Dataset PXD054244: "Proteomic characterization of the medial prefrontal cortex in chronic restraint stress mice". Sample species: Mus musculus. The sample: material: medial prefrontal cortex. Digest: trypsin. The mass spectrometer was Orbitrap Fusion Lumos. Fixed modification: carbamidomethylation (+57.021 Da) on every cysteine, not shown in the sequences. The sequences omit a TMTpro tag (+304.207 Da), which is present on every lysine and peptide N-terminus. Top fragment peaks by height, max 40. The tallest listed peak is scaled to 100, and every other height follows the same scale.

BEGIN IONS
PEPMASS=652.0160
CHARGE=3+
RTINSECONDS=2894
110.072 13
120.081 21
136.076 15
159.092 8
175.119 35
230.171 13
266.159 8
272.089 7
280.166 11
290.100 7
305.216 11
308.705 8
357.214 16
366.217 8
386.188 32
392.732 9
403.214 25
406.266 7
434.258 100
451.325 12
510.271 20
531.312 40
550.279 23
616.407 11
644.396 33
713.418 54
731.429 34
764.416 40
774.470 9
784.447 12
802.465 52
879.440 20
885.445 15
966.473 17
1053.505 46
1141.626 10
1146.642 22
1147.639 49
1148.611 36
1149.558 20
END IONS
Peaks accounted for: y1 +R at 175.12, y3 +PM at 403.21, y4 +F at 550.28, y6 +IT at 764.42, y7 +D at 879.44, y8 +S at 966.47, y9 +S at 1053.51, b1 +E at 434.26, b2 +P at 531.31, b3 +I at 644.40, b4 +S at 731.43, b5 +A at 802.47, y3-NH3 at 386.19, b4-H2O at 713.42, b5-H2O at 784.45, a1 at 406.27, a3 at 616.41, a5 at 774.47, int(SSD-H2O) at 272.09, int(SSD) at 290.10, F immonium at 120.08, whole tag at 305.22
ID: EPISAVSSDITFPMR
Confidence in the match: 0.99
Formula: C80[13C]7H141N19[15N]2O27S | Mass error: +3.1 ppm | Bonds covered: 12 of 14 | Protein's organism: Mus musculus